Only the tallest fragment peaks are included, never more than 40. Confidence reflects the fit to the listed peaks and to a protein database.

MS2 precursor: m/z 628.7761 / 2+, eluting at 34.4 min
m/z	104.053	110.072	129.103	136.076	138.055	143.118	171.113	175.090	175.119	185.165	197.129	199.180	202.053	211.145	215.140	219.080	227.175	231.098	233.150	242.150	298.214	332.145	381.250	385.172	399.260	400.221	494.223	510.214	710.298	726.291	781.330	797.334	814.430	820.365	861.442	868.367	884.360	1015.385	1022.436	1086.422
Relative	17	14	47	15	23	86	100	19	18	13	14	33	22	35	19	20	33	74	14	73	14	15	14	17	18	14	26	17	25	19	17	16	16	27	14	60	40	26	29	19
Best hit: AVAMSATDGM[+15.9949]MR - doubtful, 35%; else AVAMSATDGMM[+15.9949]R - doubtful, 30%; else AVAM[+15.9949]SATDGMMR - doubtful, 30%
Same sequence; the site is what is uncertain.
Source protein: ATP synthase subunit beta, chloroplastic (atpB, P06284)
Position in protein: 74-85
Peak identities (top candidate): 175.119 y1, 510.214 y4, 726.291 y6, 797.334 y7, 884.360 y8, 171.113 b2, 242.150 b3, 820.365 y8-CH4SO, 1022.436 y10-CH4SO, 143.118 a2, 104.053 M immonium

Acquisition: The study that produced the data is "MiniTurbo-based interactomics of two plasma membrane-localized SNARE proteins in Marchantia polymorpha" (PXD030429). The origin of the sample is Marchantia polymorpha. Streptavidin or Myc-Trap pulldown, on-bead trypsin digestion, stage-tip desalting; nanoLC C18 (EASY-nLC) coupled to Q Exactive (Plus), DDA Top10/Top15 HCD. Enzyme used for proteolysis: trypsin. Note that the data were acquired on Q Exactive with HCD fragmentation.